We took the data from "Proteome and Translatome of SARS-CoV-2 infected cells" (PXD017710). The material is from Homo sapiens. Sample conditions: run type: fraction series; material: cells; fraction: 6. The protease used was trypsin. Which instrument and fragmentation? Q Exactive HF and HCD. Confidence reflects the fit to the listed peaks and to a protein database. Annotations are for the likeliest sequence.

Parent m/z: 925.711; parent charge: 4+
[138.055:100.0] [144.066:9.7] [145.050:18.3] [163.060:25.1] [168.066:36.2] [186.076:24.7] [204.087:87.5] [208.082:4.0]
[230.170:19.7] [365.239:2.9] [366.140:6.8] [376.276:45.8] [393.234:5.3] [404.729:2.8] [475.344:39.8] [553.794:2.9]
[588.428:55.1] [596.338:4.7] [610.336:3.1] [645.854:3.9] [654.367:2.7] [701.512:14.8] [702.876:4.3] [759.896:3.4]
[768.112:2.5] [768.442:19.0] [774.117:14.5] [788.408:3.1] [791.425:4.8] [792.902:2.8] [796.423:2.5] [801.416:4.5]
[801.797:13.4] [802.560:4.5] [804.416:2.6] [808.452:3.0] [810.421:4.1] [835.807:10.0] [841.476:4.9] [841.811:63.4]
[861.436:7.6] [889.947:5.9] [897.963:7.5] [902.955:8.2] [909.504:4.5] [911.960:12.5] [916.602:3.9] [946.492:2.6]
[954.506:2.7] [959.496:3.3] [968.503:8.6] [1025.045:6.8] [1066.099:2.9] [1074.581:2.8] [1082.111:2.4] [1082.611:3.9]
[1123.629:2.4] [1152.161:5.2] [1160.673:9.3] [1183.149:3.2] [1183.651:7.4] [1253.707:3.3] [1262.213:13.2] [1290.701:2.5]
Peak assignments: oxonium HexNAc fragment = 138.06; oxonium HexNAc = 204.09; Y1(3+) = 841.81; y3 = 588.43; y1 = 376.28; y2 = 475.34; oxonium HexNAc-2H2O = 168.07; oxonium HexNAc-H2O = 186.08; tag ion = 230.17; y4 = 701.51; Y0(3+) = 774.12; Y1(2+) = 1262.21; oxonium HexNAc fragment = 144.07; Y0(2+) = 1160.67; oxonium HexHexNAc = 366.14; b1 = 393.23; b5-17 = 791.43; b13-18(2+) = 801.42; Y2(3+) = 909.50; y5 = 802.56; b11(2+) = 702.88; b13(2+) = 810.42; y6 = 916.60; b10(2+) = 645.85; b12(2+) = 759.90; b9(2+) = 610.34; b5 = 808.45; a1 = 365.24; b8(2+) = 553.79; b5(2+) = 404.73; b10 = 1290.70
Candidates:
1. [TMT6plex]-YTGTRPSNLAN[Glycan:HexNAc2Hex6]NTILVK[TMT6plex] at M+1 (confidence 90%)
Theoretical neutral mass: 3697.8073 Da
Explained intensity: 74%
Backbone bonds with an ion: 11 of 16
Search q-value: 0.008